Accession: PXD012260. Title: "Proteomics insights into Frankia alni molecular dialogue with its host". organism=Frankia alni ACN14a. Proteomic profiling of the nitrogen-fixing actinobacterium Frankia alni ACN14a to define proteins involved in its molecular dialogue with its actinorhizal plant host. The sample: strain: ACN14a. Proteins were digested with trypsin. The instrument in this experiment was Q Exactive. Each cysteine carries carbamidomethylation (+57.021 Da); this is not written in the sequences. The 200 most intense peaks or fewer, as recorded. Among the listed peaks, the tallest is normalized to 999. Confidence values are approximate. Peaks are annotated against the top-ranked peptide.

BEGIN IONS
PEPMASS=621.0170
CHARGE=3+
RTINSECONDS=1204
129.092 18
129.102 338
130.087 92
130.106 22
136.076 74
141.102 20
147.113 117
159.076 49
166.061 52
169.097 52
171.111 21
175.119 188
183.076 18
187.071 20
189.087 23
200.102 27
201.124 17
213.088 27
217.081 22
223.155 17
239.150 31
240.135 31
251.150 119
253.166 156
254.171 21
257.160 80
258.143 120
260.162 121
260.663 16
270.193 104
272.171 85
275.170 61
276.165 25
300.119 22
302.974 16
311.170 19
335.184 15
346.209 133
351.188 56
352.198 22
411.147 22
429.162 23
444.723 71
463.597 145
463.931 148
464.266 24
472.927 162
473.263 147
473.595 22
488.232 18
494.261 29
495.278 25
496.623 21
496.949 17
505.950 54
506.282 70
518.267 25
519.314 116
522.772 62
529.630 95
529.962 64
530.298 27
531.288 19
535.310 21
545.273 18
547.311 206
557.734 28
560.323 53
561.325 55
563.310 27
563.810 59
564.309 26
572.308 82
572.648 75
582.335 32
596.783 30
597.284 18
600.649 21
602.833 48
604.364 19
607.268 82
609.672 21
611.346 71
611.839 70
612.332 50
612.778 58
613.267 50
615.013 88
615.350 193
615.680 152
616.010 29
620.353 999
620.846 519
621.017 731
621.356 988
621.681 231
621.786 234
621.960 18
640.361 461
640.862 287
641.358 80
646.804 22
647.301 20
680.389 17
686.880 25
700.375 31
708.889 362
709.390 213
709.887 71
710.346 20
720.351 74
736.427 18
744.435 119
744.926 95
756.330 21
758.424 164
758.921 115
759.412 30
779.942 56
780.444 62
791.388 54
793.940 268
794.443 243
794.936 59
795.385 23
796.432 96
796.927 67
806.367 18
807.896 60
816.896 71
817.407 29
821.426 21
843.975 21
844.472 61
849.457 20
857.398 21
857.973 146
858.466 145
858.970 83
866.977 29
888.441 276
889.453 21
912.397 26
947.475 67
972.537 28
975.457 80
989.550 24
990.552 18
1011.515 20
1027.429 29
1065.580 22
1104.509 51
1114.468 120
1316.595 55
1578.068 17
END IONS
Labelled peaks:
147.113	y1 +K
275.170	y2 +Q
346.209	y3 +A
582.335	y5 +HV
796.432	y14^2
531.288	y14^3
270.193	b2 +LR
640.361	b11^2
708.889	b12^2 +H
758.424	b13^2 +V
793.940	b14^2 +A
857.973	b15^2 +Q
129.102	y1-H2O
130.087	y1-NH3
257.160	y2-H2O
258.143	y2-NH3
253.166	b2-NH3
175.119	b3-H2O^2
700.375	b12-NH3^2
849.457	b15-NH3^2
615.013	parent-H2O^3
615.350	parent-NH3^3
621.017	parent^3
130.106	y1-H2O isotope
254.171	b2-NH3 isotope
615.680	parent-NH3^3 isotope
616.010	parent-NH3^3 2nd isotope
621.356	parent^3 isotope
640.862	b11^2 isotope
641.358	b11^2 2nd isotope
709.390	b12^2 isotope
709.887	b12^2 2nd isotope
758.921	b13^2 isotope
794.443	b14^2 isotope
796.927	y14^2 isotope
Putative peptide: LRPTILREGQDHVAQK (0.90)
Mods: none | Calculated mass: 1860.0330 Da | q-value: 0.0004 | Source protein: Fructose-bisphosphate aldolase (fbaA, Q0RBA8) | Species: Frankia alni | Observed mass: 1860.029 Da | Residues whose order the peaks leave open: L1-R2, P3-D11
Looks chimeric with: RGHPVPDSEPAISDETR/3 at m/z 621.64, with y2 276.165, b3 351.188, b5 547.311, y5 607.268, y6 720.351, y7 791.388, y8 888.441, y12 1316.595